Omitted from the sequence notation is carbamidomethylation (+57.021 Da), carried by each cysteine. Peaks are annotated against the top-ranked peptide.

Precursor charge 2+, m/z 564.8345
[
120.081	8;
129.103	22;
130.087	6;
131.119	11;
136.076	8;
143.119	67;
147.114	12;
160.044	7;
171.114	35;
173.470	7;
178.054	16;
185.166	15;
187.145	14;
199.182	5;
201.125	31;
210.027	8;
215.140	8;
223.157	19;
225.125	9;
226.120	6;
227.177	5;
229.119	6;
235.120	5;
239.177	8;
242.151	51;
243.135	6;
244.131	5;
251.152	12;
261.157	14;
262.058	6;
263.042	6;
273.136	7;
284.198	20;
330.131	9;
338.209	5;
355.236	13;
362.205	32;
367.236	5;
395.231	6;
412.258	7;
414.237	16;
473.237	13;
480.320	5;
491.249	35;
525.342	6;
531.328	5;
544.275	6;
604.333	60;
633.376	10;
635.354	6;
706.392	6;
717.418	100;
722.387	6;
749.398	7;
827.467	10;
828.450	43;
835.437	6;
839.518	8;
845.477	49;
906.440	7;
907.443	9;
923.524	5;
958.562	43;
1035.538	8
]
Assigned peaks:
147.114 → y1
261.157 → y2
362.205 → y3
491.249 → y4
604.333 → y5
717.418 → y6
845.477 → y7
958.562 → y8
171.114 → b2
284.198 → b3
412.258 → b4
525.342 → b5
129.103 → y1-H2O
130.087 → y1-NH3
244.131 → y2-NH3
473.237 → y4-H2O
827.467 → y7-H2O
828.450 → y7-NH3
414.237 → y7-H2O²⁺
395.231 → b4-NH3
143.119 → a2
199.182 → IL-CO internal
215.140 → LE-CO internal
225.125 → LE-H2O internal
227.177 → IL internal
242.151 → LQ internal
243.135 → LE internal
355.236 → ILQ internal
Peptide call: GILQLLETNK (confident, 99%)
Chemical formula: C50H89N13O16; Calculated mass: 1127.6550 Da; Precursor mass error: -0.5 ppm; Neutral mass: 1127.654 Da

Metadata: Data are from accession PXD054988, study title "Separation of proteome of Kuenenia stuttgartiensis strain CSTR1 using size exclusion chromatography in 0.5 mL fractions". The biological source of the sample is Candidatus Kuenenia stuttgartensis. Digestion of the proteins employed trypsin. Instrument: Orbitrap Fusion; fragmentation: HCD.